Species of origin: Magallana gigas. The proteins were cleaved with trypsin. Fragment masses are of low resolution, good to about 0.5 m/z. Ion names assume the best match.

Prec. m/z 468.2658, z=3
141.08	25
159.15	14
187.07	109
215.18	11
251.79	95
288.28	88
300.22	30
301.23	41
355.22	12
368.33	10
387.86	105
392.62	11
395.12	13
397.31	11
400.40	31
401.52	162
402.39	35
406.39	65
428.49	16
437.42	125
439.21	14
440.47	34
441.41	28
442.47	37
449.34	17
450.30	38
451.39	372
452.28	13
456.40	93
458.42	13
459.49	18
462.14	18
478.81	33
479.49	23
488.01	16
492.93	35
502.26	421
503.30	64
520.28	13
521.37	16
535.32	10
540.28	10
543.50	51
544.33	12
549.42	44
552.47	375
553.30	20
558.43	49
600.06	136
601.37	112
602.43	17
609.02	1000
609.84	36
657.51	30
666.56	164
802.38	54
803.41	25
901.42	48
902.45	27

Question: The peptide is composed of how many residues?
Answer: 12 residues long.

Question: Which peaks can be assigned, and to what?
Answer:
y10++ 609.02
y4 502.26
y9++ 552.47
b8++ 451.39
y11++ 666.56
y10-H2O++ 600.06
y5 601.37
b2 187.07
y4++ 251.79
y2 288.28
y4 isotope 503.30
b7 802.38
y9-H2O++ 543.50
b10++ 558.43
b8 901.42
b10-H2O++ 549.42
y5++ 301.23
b9-H2O++ 492.93
y8++ 478.81
b3 300.22
y11-H2O++ 657.51
b8 isotope 902.45
b7 isotope 803.41
y5 isotope 602.43

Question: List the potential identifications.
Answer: ADIFHAFVTLLR
Confidence: high, 99%